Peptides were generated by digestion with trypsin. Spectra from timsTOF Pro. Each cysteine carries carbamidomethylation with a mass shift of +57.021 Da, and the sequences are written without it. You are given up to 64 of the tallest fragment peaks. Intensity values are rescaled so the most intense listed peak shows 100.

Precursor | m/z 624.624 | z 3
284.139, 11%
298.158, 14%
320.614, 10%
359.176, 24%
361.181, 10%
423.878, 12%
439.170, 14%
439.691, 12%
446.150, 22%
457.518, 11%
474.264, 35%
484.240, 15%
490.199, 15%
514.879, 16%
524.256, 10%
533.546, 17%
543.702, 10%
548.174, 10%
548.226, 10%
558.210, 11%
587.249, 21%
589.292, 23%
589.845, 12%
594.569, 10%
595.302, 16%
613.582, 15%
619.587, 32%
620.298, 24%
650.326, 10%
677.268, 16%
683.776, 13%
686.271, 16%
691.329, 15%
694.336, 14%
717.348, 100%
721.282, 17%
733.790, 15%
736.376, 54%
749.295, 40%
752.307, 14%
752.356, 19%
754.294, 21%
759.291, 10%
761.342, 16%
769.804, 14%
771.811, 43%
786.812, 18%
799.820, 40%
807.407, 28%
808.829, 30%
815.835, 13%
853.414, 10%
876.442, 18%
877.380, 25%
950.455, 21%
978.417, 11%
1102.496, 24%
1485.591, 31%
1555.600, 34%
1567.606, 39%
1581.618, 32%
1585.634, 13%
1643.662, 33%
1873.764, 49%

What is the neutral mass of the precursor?
Taking the proton mass 1.00728 off the m/z and then multiplying by 3 gives 1870.850 Da.

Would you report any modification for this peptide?
No modifications to list.

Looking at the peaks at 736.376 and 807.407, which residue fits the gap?
The interval measures 71.031 and matches alanine (A), residue mass 71.037.

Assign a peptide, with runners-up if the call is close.
1. WHDIAIASTCPWMQR (confidence 99%)

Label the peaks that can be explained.
717.348 (y5), 736.376 (b6), 807.407 (b7), 877.380 (y6), 359.176 (y5++), 620.298 (y4), 876.442 (b8-H2O), 439.170 (b3), 978.417 (y7)

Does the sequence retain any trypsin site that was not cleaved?
There are none.

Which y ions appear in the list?
y4, y5, y6 and y7.

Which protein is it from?
Protein AMBP (LOC100136563, A0A1S3LTN7, Salmo salar), residues 43 to 57; the same sequence is also encoded elsewhere (other genes: 1).